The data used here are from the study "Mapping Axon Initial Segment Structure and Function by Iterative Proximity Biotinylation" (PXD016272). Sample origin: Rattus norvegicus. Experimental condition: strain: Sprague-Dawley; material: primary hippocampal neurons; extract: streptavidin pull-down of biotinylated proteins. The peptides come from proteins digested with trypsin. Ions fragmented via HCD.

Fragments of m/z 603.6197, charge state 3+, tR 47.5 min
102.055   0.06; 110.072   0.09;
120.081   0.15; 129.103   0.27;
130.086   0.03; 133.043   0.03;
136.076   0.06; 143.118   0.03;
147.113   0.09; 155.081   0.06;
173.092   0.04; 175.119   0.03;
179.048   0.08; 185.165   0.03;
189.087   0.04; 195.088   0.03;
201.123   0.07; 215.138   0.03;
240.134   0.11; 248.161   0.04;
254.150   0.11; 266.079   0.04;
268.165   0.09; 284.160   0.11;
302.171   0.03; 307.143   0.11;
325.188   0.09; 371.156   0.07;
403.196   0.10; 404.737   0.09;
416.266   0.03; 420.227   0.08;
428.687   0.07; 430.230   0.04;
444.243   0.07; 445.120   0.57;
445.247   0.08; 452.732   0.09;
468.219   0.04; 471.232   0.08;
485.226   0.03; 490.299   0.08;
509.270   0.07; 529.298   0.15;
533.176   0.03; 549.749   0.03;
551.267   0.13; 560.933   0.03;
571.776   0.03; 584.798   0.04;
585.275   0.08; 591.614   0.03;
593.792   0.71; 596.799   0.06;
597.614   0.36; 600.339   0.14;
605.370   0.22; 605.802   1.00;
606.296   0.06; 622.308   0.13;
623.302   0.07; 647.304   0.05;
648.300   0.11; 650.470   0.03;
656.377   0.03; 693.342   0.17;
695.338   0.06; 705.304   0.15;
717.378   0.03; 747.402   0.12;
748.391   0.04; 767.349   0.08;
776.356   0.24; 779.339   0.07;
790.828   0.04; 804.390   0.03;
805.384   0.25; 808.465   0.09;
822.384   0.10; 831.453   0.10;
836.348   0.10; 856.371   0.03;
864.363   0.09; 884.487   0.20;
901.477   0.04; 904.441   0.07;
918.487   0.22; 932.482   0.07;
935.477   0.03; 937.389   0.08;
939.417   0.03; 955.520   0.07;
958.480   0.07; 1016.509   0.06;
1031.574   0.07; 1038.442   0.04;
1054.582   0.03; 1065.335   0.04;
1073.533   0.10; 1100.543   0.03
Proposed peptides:
1. EKEEDKDLEAAMLC(+57.02)K, 99%
Chemical formula: C74H125N19O29S2
Error: +2.2 ppm
Matched intensity: 23%
Precursor neutral mass: 1807.837 Da
Order not shown by the fragments: E1-K2, E3-D7
Fragment matches: 102.06: a1+ | 129.10: y1-H2O+ | 130.09: y1-NH3+ | 133.04: imm. C(cam) | 147.11: y1+ | 240.13: b2-H2O+ | 307.14: y2+ | 420.23: y3+ | 428.69: b7-H2O++ | 485.23: b8-H2O++ | 549.75: b9-H2O++ | 551.27: y4+ | 585.28: b10-H2O++ | 597.61: parent-H2O+++ | 622.31: y5+ | 693.34: y6+ | 767.35: y13-H2O++ | 776.36: y13++ | 822.38: y7+ | 856.37: b7-H2O+ | 935.48: y8+